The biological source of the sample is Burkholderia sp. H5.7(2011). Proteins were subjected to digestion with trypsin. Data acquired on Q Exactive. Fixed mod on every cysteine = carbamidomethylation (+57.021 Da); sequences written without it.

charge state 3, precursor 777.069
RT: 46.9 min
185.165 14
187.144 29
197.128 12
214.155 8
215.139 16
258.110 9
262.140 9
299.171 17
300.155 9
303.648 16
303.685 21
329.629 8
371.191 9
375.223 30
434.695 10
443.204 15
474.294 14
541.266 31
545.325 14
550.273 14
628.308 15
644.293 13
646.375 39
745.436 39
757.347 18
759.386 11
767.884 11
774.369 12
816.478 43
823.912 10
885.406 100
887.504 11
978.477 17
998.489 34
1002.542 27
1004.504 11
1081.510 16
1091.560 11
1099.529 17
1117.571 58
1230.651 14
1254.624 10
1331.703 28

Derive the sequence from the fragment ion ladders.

Precursor m/z 777.069 at 3+ works out to 2328.185 Da neutral mass.

Take water plus a proton (19.018) as the start and read the y series from the C-terminus:
y2 262.140: +243.122 = a gap that may be D + K, or R + S (this step gives no order)
y3 375.223: +113.083 = L/I
y4 474.294: +99.071 = V
y5 545.325: +71.031 = A
y6 646.375: +101.050 = T
y7 745.436: +99.061 = V
y8 816.478: +71.042 = A
y9 887.504: +71.026 = A
y10 1002.542: +115.038 = D
y11 1117.571: +115.029 = D
y12 1230.651: +113.080 = L/I
y13 1331.703: +101.052 = T
Whole peptide (MH+) minus the last y ion: 997.49 = a gap of unknown composition

b series, N-terminal residue first, counted from a proton (1.007):
b 628.308: +627.301 = a gap of unknown composition
b 757.347: +129.039 = E
b 885.406: +128.059 = Q
b 998.489: +113.083 = L/I
b 1099.529: +101.040 = T

What the steps support is [627.301]EQLTLDDAAVTAVL[243.122]; they leave the rest open. L stands for leucine or isoleucine, which have the same mass.

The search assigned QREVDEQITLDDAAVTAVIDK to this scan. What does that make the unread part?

627.301: QREVD, 627.298 by calculation
243.122: DK, 243.122 by calculation
Total: 2328.181 Da calculated, 2328.185 Da from the precursor.

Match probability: 0.99
Ions assigned:
* 187.144 = int(IT-28)
* 197.128 = int(IT-18)
* 215.139 = int(IT)
* 258.110 = int(EQ)
* 262.140 = y_2
* 371.191 = int(EQI)
* 375.223 = y_3
* 434.695 = b_7-17^2
* 443.204 = b_7^2
* 474.294 = y_4
* 541.266 = b_9-18^2
* 545.325 = y_5
* 550.273 = b_9^2
* 628.308 = b_5
* 646.375 = y_6
* 745.436 = y_7
* 757.347 = b_6
* 816.478 = y_8
* 885.406 = b_7
* 887.504 = y_9
* 998.489 = b_8
* 1002.542 = y_10
* 1081.510 = b_9-18
* 1099.529 = b_9
* 1117.571 = y_11
* 1230.651 = y_12
* 1331.703 = y_13